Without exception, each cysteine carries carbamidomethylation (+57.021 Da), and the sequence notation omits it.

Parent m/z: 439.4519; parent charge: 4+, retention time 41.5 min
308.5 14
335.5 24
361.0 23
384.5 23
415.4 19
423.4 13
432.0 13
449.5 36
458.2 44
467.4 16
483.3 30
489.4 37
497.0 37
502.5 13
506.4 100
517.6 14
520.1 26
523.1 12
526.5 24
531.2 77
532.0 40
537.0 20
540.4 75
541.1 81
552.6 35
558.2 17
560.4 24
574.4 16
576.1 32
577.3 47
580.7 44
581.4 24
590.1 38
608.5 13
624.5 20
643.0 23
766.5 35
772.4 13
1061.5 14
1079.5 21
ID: FCYHDRLSVAGNCR
ID confidence: almost certain
Modified residues: only the fixed ones; Monoisotopic mass: 1753.7777 Da; Precursor mass error: +0.5 ppm; Explained intensity: 40%; Cleavages seen: 9 of 13; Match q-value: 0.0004; Protein: NADH-ubiquinone oxidoreductase 75 kDa subunit, mitochondrial (NDUFS1, A0ABM5EMY0); Location: 64-77; Measured neutral mass: 1753.778 Da
Annotated peaks: 335.5 is y2, 449.5 is y3, 506.4 is y4, 577.3 is y5, 574.4 is y10^2, 643.0 is y11^2, 537.0 is y13^3, 608.5 is b4, 497.0 is b7^2, 1079.5 is b8, 540.4 is b8^2, 361.0 is b8^3, 590.1 is b9^2, 560.4 is y5-NH3

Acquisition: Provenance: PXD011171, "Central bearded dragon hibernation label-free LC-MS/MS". This one is from Pogona vitticeps. The enzyme used for digestion was trypsin. The spectra were recorded on Orbitrap Fusion Lumos. Fragment masses are of low resolution, good to about 0.5 m/z.